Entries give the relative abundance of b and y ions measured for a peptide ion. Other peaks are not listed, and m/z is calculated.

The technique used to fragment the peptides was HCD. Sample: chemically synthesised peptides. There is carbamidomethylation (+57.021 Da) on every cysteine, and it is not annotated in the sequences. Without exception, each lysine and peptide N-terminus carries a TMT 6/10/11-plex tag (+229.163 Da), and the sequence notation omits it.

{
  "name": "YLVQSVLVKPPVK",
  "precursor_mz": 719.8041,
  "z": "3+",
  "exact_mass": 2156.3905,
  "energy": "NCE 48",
  "m_z": [286.702,335.228,376.276,393.234,475.344,506.318,513.857,572.397,605.386,669.450,733.445,744.981,820.477,919.545,1026.708,1032.629,1131.698],
  "h": [5.0,3.0,67.0,100.0,15.0,79.0,5.0,61.0,46.0,90.0,30.0,1.0,34.0,16.0,2.0,12.0,4.0],
  "ion": ["y3(2+)","y4(2+)","y1","b1","y2","b2","y5(2+)","y3","b3","y4","b4","b9(2+)","b5","b6","y5","b7","b8"]
}

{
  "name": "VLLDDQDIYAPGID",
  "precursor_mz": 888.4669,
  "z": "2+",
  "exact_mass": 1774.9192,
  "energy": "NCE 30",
  "m_z": [247.129,304.150,329.239,401.203,442.323,472.240,555.407,670.434,785.461,913.519,1028.546,1141.630,1304.694,1375.731],
  "h": [7.0,4.0,6.0,100.0,7.0,11.0,7.0,11.0,12.0,5.0,41.0,30.0,30.0,42.0],
  "ion": ["y2","y3","b1","y4","b2","y5","b3","b4","b5","b6","b7","b8","b9","b10"]
}

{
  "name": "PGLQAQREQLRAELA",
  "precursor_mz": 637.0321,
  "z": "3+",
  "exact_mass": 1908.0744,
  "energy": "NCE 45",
  "m_z": [203.139,384.244,490.796,497.328,543.307,555.317,559.320,619.346,625.387,672.404,675.888,696.424,763.426,791.937,800.462,824.483,929.505],
  "h": [25.0,96.0,17.0,100.0,5.0,14.0,17.0,30.0,62.0,14.0,17.0,23.0,6.0,6.0,20.0,14.0,26.0],
  "ion": ["y2","b2","b7(2+)","b3","y9(2+)","b8(2+)","y5","b9(2+)","b4","y6","b10(2+)","b5","y13(2+)","y14(2+)","y7","b6","y8"]
}

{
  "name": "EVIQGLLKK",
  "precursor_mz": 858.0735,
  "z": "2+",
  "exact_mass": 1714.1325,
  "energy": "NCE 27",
  "m_z": [359.213,376.276,458.281,508.865,571.365,572.895,629.437,670.439,678.971,699.424,733.534,756.445,846.618,869.529,959.702,982.613,1016.723,1144.782,1257.866,1339.871,1356.934],
  "h": [78.0,86.0,83.0,20.0,100.0,15.0,11.0,70.0,71.0,82.0,49.0,24.0,56.0,43.0,16.0,35.0,83.0,61.0,36.0,25.0,25.0],
  "ion": ["b1","y1","b2","y5(2+)","b3","y6(2+)","y7(2+)","b8(2+)","y8(2+)","b4","y2","b5","y3","b6","y4","b7","y5","y6","y7","b8","y8"]
}

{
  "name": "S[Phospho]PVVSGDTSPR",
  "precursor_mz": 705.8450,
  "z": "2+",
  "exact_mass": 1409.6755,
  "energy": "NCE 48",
  "m_z": [175.119,272.172,359.204,397.169,460.251,575.278,593.290,632.300,692.358,719.332,818.400,917.469,1014.521],
  "h": [35.0,37.0,12.0,28.0,100.0,3.0,6.0,5.0,2.0,13.0,11.0,4.0,12.0],
  "ion": ["y1","y2","y3","b1","y4","y5","b3","y6","b4","y7","y8","y9","y10"]
}

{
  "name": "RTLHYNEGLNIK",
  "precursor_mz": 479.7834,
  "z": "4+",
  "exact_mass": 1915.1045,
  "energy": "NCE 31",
  "m_z": [245.184,302.205,338.861,369.235,376.276,381.875,386.271,400.882,450.766,476.591,489.360,507.788,572.309,600.820,603.403,657.362,714.383,737.462,900.525],
  "h": [2.0,1.0,6.0,10.0,75.0,6.0,1.0,16.0,7.0,2.0,20.0,15.0,13.0,100.0,20.0,26.0,39.0,2.0,1.0],
  "ion": ["y2(2+)","y3(2+)","b6(3+)","b4(2+)","y1","b7(3+)","b1","b8(3+)","b5(2+)","b10(3+)","y2","b6(2+)","b7(2+)","b8(2+)","y3","b9(2+)","b10(2+)","b4","b5"]
}

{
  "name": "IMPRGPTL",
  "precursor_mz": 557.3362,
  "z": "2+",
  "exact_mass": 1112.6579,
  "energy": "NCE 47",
  "m_z": [132.102,233.150,330.202,343.254,364.228,387.224,392.739,474.295,491.789,543.325,640.378,771.418,784.470],
  "h": [5.0,11.0,12.0,91.0,18.0,8.0,2.0,100.0,3.0,5.0,17.0,16.0,2.0],
  "ion": ["y1","y2","y3","b1","b4(2+)","y4","b5(2+)","b2","b7(2+)","y5","y6","y7","b5"]
}

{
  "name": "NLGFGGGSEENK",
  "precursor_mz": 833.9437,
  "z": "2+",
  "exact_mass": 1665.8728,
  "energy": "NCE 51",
  "m_z": [344.213,376.276,457.297,490.319,514.319,619.361,661.387,718.409,775.430,832.451],
  "h": [100.0,12.0,19.0,6.0,23.0,2.0,4.0,3.0,2.0,1.0],
  "ion": ["b1","y1","b2","y2","b3","y3","b4","b5","b6","b7"]
}

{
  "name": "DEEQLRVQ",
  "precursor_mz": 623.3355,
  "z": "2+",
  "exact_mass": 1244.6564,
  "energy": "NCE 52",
  "m_z": [147.076,246.145,258.169,345.197,402.246,474.240,515.330,603.282,643.389,731.341,772.431,844.425,901.474],
  "h": [56.0,17.0,4.0,66.0,10.0,78.0,9.0,100.0,6.0,51.0,4.0,12.0,9.0],
  "ion": ["y1","y2","y4(2+)","b1","y3","b2","y4","b3","y5","b4","y6","b5","y7"]
}

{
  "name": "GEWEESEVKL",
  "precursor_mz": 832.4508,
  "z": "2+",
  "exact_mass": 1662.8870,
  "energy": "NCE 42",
  "m_z": [287.192,416.234,489.360,588.428,602.314,717.471,731.356,766.904,804.503,860.399,933.545,947.431,1062.588,1076.473,1175.542,1248.667,1377.710],
  "h": [35.0,100.0,44.0,23.0,28.0,7.0,40.0,4.0,12.0,29.0,8.0,21.0,5.0,36.0,12.0,3.0,2.0],
  "ion": ["b1","b2","y2","y3","b3","y4","b4","b9(2+)","y5","b5","y6","b6","y7","b7","b8","y8","y9"]
}

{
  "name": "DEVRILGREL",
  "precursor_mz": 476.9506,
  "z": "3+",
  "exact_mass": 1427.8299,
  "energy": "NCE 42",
  "m_z": [132.102,261.145,345.197,365.208,417.246,428.772,474.240,478.306,506.803,542.827,573.308,587.351,700.435,1012.599],
  "h": [10.0,1.0,56.0,35.0,2.0,2.0,100.0,34.0,14.0,11.0,18.0,54.0,22.0,1.0],
  "ion": ["y1","y2","b1","b4(2+)","y3","y7(2+)","b2","y8(2+)","b7(2+)","y9(2+)","b3","y5","y6","b7"]
}